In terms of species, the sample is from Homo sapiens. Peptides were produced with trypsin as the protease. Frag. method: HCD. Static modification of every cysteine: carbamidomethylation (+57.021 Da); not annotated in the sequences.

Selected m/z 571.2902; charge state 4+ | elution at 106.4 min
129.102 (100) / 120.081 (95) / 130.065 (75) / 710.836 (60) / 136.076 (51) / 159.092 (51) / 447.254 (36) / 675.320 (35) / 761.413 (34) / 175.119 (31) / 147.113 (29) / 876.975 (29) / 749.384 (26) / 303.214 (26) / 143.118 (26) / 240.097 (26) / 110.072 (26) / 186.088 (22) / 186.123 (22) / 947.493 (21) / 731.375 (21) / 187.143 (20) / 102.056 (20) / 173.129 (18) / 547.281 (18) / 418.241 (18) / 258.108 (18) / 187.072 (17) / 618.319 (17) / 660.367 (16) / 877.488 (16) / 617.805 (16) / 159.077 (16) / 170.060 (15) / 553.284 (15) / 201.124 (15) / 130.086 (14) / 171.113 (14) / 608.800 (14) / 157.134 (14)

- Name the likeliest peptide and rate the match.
  GKLFDSTIADEGTWTLEDRK
Assignment confidence: high, 99%

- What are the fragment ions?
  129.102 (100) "y1-H2O+" / 120.081 (95) "imm. F" / 130.065 (75) "unknown" / 710.836 (60) "y12++" / 136.076 (51) "unknown" / 159.092 (51) "imm. W" / 447.254 (36) "unknown" / 675.320 (35) "y11++" / 761.413 (34) "y6+" / 175.119 (31) "unknown" / 147.113 (29) "y1+" / 876.975 (29) "unknown" / 749.384 (26) "b7+" / 303.214 (26) "y2+" / 143.118 (26) "unknown" / 240.097 (26) "unknown" / 110.072 (26) "unknown" / 186.088 (22) "unknown" / 186.123 (22) "b2+" / 947.493 (21) "y7+" / 731.375 (21) "b7-H2O+" / 187.143 (20) "unknown" / 102.056 (20) "imm. E" / 173.129 (18) "unknown" / 547.281 (18) "y4+" / 418.241 (18) "y3+" / 258.108 (18) "unknown" / 187.072 (17) "int. AD" / 618.319 (17) "unknown" / 660.367 (16) "y5+" / 877.488 (16) "unknown" / 617.805 (16) "b12++" / 159.077 (16) "int. GT" / 170.060 (15) "unknown" / 553.284 (15) "y9++" / 201.124 (15) "unknown" / 130.086 (14) "y1-NH3+" / 171.113 (14) "unknown" / 608.800 (14) "b12-H2O++" / 157.134 (14) "unknown"